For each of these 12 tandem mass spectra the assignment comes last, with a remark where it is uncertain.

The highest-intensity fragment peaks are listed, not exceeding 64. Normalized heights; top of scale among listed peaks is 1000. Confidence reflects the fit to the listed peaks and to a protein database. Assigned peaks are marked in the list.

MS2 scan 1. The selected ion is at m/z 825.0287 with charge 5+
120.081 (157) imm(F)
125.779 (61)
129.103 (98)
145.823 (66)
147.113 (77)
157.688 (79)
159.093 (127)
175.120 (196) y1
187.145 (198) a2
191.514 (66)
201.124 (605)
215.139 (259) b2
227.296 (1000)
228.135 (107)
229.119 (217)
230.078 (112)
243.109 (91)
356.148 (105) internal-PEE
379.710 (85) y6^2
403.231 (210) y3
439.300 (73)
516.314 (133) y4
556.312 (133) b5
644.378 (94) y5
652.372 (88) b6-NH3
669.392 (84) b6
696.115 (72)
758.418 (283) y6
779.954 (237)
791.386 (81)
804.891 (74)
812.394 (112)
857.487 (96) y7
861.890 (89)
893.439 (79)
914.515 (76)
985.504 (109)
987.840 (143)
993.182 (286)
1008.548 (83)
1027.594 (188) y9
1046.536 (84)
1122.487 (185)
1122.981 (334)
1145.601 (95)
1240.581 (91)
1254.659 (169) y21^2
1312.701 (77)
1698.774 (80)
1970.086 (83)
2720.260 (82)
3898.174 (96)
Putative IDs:
#1 TLVQNLLDSSAPEELPNHLTLHTFQYEGLVNQIIDR isolated at M+3 | probable, 85%

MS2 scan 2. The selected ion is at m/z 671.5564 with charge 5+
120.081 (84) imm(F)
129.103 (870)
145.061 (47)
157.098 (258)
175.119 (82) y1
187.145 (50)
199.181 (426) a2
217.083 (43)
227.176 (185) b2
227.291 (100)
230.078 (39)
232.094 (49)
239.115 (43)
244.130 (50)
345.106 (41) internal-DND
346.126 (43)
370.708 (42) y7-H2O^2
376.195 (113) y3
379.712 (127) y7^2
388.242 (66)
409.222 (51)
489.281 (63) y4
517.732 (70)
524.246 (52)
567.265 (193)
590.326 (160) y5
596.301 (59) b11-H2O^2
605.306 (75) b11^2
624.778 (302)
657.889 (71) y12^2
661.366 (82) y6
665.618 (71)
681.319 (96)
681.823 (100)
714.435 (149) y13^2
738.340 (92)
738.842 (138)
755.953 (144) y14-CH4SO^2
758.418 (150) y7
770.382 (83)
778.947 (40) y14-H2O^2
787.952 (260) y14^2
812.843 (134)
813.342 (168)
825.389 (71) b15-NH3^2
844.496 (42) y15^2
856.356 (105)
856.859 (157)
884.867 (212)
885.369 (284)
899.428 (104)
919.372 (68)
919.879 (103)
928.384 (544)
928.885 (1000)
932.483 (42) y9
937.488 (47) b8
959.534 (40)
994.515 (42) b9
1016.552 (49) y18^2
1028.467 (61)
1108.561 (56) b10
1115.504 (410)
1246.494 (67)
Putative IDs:
#1 IITHPNFNGNTLDNDIM[Oxidation]LIK[Dimethyl]LSSPATLNSR | probable, 85%

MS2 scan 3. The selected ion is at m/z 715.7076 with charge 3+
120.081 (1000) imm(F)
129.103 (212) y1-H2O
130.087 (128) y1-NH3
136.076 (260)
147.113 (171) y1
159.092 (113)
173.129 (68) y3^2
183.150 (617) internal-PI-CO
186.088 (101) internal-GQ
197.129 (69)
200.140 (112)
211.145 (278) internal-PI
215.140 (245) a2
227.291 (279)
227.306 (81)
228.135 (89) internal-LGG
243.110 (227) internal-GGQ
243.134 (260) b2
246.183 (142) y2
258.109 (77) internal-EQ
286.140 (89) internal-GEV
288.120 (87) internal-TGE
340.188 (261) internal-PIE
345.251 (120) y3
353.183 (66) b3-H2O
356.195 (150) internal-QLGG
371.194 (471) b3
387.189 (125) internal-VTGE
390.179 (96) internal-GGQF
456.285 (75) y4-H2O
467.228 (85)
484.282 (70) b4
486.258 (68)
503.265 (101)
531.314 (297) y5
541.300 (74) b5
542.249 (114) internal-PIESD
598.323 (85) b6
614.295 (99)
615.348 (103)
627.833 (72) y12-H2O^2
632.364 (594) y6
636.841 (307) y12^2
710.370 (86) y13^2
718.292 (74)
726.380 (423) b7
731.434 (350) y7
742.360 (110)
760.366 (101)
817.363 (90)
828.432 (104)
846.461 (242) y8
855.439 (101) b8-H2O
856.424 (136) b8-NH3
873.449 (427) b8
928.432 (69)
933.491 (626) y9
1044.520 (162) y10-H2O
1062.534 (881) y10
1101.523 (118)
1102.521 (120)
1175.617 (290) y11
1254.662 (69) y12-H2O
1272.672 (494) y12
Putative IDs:
#1 IEQLGGQFPIESDVTGEVVK | secure, 99%

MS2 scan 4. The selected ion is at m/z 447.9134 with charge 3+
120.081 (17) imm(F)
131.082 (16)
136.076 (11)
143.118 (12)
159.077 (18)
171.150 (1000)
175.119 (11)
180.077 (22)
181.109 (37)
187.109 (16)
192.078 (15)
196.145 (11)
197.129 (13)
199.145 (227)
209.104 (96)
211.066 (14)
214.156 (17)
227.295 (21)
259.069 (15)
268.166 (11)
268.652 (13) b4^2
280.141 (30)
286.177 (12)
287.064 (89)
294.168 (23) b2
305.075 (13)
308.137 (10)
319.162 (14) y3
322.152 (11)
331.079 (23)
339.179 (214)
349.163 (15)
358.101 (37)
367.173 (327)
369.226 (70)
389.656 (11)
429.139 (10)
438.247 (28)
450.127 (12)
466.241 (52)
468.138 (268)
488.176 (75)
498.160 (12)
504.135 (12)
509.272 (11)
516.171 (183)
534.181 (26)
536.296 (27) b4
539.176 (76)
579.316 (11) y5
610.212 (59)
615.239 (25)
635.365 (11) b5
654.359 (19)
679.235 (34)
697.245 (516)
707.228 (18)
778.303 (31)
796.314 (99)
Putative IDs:
#1 RHIEVQIFGDK | uncertain, 50%

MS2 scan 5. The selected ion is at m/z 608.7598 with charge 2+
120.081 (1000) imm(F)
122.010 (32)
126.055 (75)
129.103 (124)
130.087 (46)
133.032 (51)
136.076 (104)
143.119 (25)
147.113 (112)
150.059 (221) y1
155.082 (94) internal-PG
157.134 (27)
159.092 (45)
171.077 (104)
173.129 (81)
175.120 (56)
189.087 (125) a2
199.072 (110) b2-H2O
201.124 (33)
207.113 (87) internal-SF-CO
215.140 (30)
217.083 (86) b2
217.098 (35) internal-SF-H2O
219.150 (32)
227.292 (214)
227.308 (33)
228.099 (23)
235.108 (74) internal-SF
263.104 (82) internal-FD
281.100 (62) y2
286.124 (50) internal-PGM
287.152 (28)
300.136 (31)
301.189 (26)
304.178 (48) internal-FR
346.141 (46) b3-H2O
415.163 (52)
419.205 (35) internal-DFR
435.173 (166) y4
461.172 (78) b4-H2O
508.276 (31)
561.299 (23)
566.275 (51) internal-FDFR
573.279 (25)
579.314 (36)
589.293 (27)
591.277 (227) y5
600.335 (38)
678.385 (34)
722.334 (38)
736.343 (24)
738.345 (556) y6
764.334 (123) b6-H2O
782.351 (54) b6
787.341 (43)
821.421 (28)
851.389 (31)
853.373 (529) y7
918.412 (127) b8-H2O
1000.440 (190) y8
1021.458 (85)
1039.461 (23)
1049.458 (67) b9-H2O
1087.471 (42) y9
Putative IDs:
#1 ESFDFRPGMM | secure, 99%

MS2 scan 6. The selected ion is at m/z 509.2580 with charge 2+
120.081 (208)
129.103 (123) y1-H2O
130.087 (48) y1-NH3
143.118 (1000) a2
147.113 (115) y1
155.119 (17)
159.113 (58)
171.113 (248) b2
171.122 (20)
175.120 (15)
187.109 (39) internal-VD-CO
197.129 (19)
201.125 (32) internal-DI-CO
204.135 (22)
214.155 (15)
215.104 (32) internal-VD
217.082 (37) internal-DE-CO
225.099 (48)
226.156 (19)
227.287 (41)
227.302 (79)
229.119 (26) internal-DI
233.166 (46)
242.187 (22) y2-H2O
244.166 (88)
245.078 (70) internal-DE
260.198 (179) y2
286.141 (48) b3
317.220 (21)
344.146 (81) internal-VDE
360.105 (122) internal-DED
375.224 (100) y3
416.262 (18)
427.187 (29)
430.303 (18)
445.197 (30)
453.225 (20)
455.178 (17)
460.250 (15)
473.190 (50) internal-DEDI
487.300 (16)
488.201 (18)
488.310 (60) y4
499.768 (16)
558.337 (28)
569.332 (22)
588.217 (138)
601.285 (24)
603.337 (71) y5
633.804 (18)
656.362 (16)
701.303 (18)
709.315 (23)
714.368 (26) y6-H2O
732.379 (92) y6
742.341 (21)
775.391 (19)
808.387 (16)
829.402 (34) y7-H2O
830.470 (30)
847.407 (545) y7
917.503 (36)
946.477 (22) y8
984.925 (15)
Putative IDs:
#1 AVDEDIDLK | secure, 99%

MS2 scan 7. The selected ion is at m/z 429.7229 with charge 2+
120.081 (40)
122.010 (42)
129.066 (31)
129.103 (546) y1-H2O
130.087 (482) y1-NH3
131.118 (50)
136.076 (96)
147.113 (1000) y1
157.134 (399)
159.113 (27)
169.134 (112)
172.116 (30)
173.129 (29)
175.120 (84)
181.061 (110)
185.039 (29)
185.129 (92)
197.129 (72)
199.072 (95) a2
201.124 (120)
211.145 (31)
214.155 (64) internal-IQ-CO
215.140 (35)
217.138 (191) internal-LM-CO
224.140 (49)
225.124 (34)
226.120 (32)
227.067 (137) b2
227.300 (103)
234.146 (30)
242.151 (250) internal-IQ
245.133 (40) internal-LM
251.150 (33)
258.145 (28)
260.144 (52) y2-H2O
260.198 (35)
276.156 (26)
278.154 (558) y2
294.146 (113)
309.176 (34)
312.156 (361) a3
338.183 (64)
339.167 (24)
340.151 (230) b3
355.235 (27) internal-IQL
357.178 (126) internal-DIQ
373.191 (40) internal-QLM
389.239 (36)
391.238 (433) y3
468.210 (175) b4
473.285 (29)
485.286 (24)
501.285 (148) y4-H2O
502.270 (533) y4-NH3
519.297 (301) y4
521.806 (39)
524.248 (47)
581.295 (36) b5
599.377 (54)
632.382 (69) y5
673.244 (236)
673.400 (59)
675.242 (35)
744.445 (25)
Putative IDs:
#1 [Glu->pyro-Glu]-EDIQLMK | favoured, 75%

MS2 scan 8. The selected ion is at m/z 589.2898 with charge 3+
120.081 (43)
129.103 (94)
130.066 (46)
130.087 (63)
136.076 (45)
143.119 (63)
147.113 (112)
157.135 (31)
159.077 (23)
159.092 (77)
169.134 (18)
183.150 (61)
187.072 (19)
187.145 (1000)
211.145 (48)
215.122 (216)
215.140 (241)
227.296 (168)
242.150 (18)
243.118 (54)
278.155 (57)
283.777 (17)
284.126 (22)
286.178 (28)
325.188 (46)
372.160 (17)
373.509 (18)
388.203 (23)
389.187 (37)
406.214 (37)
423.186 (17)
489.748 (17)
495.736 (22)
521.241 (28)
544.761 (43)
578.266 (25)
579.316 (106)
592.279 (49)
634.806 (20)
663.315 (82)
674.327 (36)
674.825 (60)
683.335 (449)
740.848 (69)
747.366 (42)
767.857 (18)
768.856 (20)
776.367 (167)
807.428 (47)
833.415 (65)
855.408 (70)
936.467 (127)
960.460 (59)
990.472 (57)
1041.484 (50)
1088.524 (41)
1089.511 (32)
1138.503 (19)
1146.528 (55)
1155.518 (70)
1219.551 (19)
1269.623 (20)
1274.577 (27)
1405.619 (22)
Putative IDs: no peptide assigned

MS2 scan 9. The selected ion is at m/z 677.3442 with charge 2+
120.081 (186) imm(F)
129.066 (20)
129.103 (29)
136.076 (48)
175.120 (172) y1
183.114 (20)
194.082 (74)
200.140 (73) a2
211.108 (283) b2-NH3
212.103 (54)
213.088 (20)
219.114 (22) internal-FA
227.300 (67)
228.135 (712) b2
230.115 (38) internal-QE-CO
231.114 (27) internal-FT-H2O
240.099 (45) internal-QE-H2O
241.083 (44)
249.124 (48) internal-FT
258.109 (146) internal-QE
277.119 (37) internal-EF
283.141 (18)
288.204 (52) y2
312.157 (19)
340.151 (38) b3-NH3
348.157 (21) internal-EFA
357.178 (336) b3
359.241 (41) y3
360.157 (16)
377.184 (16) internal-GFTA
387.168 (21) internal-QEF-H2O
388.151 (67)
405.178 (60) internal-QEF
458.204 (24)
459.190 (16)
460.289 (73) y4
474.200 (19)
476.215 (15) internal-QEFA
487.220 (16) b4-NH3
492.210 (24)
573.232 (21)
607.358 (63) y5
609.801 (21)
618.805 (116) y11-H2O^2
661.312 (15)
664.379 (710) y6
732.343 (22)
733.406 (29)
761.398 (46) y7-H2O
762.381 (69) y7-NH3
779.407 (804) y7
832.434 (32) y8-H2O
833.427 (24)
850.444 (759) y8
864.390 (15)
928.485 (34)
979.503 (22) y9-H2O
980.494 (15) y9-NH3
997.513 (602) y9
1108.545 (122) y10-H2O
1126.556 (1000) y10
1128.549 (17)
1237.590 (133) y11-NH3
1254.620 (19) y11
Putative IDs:
#1 VQEFAN[Deamidated]GFTAIR | secure, 99%

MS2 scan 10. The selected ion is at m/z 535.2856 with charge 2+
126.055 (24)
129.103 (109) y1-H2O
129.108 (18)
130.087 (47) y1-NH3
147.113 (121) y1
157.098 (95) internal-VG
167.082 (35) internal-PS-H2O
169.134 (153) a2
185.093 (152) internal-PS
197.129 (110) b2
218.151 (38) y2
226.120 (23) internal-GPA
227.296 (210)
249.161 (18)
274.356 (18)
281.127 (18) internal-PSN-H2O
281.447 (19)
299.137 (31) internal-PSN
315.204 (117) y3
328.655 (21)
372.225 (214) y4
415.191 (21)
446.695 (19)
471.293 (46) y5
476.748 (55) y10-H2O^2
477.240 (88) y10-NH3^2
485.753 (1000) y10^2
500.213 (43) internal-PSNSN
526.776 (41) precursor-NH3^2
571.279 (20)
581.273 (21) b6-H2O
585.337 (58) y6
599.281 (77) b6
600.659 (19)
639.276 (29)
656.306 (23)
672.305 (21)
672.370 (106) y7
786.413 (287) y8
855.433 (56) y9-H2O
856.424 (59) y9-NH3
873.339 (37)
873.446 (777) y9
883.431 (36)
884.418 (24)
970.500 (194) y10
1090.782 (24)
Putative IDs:
#1 VPSNSNVGPAK | secure, 99%

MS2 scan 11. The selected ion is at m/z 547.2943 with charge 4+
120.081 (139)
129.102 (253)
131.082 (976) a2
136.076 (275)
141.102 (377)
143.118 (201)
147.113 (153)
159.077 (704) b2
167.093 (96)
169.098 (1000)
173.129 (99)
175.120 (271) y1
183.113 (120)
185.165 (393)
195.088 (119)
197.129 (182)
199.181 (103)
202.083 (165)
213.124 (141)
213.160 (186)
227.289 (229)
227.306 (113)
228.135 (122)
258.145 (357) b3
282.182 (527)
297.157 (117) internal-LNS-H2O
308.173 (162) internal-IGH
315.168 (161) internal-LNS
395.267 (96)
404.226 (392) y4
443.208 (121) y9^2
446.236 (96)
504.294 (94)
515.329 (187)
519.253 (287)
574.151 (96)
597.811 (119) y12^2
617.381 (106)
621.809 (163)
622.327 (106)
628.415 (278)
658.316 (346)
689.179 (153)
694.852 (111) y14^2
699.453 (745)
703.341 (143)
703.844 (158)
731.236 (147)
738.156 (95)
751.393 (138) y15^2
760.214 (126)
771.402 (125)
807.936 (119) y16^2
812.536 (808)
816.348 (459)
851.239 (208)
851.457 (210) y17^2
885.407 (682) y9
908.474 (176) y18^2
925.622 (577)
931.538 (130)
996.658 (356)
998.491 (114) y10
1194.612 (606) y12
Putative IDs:
#1 SAVLNSLIGHPVLPTGEN[Ammonia-loss]GATR | favoured, 70%

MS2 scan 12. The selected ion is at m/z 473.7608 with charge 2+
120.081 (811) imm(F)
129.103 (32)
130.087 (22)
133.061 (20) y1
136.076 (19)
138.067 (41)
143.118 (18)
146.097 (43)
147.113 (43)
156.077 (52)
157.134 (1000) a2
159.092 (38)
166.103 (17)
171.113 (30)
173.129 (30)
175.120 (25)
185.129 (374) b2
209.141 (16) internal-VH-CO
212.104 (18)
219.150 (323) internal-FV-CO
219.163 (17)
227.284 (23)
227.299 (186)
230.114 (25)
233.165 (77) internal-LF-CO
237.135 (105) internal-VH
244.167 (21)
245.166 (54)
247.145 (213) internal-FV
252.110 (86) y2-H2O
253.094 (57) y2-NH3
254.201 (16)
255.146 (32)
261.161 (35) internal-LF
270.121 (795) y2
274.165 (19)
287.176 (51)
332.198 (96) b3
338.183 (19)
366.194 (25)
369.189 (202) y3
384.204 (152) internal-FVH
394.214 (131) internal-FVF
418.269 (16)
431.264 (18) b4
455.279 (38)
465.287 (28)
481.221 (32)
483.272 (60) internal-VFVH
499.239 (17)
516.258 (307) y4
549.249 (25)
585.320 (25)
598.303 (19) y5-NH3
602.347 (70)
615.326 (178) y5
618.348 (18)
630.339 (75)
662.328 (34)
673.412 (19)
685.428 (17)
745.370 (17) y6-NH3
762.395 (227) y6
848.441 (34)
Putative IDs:
#1 ALFVFVHN | secure, 99%

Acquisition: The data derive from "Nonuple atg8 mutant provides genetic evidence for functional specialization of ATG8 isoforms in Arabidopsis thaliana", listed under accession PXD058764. Sample origin: Arabidopsis thaliana. Sample details: strain: Col-0; material: seedlings, 7-day-old; extract: streptavidin pull-down of biotinylated proteins, on-bead trypsin digest. The protease here was trypsin. MS/MS on Orbitrap Exploris 480, fragmentation by HCD.